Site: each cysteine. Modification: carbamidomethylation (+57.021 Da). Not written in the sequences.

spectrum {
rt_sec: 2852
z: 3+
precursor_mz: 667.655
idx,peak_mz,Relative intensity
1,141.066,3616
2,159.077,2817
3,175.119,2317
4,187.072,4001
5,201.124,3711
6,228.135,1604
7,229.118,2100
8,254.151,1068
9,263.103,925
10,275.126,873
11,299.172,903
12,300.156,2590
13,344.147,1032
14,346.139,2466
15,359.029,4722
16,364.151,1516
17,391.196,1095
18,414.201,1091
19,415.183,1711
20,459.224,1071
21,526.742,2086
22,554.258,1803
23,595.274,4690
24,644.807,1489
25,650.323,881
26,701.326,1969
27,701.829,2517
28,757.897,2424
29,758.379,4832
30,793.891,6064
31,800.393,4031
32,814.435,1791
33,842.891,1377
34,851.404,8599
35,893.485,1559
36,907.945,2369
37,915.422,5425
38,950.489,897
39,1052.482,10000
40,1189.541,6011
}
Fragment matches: 175.119 is y1; 391.196 is y3; 554.258 is y4; 701.326 is y5; 800.393 is y6; 915.422 is y7; 1052.482 is y8; 526.742 is y8^2; 1189.541 is y9; 595.274 is y9^2; 644.807 is y10^2; 701.829 is y11^2; 758.379 is y12^2; 793.891 is y13^2; 851.404 is y14^2; 907.945 is y15^2; 187.072 is b2; 300.156 is b3; 415.183 is b4; 842.891 is y14-NH3^2; 159.077 is a2; 201.124 is int(DL-CO); 228.135 is int(LN); 229.118 is int(DL); 275.126 is int(HH); 299.172 is int(ALN); 344.147 is int(DLD); 414.201 is int(DALN)
Candidates: {"ADLDALNVHHDVFYSER": 0.99}
Chemical formula: C88H129N25O29; Matched intensity: 80%; Cleavages seen: 14 of 16; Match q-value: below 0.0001; Source protein: Arginine--tRNA ligase (argS, Q57DN0); Position in protein: 248-264; Protein's organism: Brucella abortus; Observed mass: 1999.943 Da; Residues the ladder does not order: A1-D2, S15-E16

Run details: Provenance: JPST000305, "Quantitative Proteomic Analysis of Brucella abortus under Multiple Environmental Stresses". The sample was taken from Brucella abortus. Sample conditions: strain: 104-M; material: cells. The enzyme used for digestion was trypsin. Data acquired on Q Exactive.